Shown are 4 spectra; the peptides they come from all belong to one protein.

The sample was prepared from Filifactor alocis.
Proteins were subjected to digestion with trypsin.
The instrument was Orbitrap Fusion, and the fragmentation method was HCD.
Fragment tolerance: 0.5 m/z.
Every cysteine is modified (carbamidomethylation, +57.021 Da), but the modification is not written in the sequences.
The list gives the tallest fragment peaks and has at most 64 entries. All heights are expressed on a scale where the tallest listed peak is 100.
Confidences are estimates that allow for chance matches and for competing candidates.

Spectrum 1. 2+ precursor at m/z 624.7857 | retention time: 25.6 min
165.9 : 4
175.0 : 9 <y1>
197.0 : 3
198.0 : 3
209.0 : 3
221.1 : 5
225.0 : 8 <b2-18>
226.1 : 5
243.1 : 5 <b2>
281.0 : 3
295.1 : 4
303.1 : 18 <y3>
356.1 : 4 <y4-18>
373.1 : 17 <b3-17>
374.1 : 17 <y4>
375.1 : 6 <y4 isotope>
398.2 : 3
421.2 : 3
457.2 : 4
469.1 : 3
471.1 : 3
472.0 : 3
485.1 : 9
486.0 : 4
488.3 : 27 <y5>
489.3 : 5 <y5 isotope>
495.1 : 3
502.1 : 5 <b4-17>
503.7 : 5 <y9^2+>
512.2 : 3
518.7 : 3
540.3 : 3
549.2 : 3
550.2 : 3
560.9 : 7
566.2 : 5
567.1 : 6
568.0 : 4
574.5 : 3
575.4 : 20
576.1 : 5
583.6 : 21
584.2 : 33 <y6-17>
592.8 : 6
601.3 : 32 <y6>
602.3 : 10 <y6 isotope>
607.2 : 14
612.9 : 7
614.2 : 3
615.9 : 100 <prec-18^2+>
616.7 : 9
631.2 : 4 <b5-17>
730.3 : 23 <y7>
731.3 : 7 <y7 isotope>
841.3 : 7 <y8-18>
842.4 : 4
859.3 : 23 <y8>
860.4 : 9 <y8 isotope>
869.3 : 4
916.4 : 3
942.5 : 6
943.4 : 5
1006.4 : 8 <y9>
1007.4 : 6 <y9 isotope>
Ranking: {"QNM(+15.99)EELNAGAR": "secure"}

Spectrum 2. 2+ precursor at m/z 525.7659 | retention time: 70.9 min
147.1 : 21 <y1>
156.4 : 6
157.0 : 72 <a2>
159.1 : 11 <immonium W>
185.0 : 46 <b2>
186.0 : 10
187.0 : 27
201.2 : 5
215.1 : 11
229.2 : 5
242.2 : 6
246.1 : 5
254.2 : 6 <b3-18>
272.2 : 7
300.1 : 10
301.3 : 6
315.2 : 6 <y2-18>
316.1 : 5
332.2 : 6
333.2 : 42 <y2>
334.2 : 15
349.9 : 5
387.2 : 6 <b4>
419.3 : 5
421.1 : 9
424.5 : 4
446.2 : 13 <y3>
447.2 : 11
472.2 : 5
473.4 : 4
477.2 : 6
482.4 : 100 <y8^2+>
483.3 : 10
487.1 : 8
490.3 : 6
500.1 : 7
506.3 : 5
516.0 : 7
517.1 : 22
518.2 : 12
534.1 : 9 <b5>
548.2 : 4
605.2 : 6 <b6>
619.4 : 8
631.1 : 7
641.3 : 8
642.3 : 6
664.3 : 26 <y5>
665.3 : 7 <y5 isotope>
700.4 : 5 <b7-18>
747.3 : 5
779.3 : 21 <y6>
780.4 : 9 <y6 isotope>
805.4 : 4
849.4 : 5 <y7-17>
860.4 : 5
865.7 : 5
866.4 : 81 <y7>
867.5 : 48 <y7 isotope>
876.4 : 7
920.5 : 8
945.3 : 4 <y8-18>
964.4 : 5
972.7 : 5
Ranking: {"SPSDFALWK": "secure"}

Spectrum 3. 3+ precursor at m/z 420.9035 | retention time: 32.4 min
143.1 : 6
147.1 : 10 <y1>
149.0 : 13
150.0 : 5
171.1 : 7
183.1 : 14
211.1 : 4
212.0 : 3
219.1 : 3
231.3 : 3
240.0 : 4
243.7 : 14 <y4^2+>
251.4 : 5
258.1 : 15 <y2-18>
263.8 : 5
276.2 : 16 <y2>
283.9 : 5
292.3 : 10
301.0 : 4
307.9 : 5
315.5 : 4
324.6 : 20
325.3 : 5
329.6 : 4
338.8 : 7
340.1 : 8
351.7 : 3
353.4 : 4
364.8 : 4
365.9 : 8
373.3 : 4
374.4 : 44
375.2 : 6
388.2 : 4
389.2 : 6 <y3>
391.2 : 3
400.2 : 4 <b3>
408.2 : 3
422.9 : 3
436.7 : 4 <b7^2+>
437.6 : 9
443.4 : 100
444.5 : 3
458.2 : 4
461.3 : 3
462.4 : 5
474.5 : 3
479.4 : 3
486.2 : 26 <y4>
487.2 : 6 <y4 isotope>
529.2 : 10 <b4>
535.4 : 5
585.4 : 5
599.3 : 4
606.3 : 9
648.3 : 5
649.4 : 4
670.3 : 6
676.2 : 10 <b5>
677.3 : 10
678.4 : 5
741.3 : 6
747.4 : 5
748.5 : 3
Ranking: {"RKDEFVPIEK": "secure"}

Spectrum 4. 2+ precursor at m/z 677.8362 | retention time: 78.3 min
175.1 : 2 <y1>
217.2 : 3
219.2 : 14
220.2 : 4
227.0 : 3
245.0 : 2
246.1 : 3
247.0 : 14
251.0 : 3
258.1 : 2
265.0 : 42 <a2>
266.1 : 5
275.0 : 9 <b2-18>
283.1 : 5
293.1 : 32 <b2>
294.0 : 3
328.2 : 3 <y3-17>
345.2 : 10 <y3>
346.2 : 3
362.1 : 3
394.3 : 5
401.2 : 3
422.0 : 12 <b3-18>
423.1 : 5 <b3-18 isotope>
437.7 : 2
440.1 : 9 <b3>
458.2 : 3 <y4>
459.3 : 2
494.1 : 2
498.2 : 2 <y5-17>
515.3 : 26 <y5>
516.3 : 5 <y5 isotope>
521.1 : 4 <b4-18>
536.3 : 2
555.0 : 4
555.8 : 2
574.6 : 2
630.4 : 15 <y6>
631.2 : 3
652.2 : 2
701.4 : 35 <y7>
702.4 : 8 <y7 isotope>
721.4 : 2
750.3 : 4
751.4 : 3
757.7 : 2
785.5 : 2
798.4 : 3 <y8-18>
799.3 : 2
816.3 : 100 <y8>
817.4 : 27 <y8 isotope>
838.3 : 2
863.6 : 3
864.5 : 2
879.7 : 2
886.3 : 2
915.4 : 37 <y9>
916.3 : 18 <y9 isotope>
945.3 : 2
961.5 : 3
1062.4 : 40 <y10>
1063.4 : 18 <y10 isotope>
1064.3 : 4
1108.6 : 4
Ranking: {"EYFVDADGLGIR": "secure"}

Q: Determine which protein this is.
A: Cysteine--tRNA ligase (cysS, D6GRR5).

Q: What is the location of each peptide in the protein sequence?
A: RKDEFVPIEK (10-19), EYFVDADGLGIR (94-105), QNMEELNAGAR (156-166), SPSDFALWK (175-183).

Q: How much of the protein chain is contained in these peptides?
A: Coverage: 42 of 466 residues, 9%.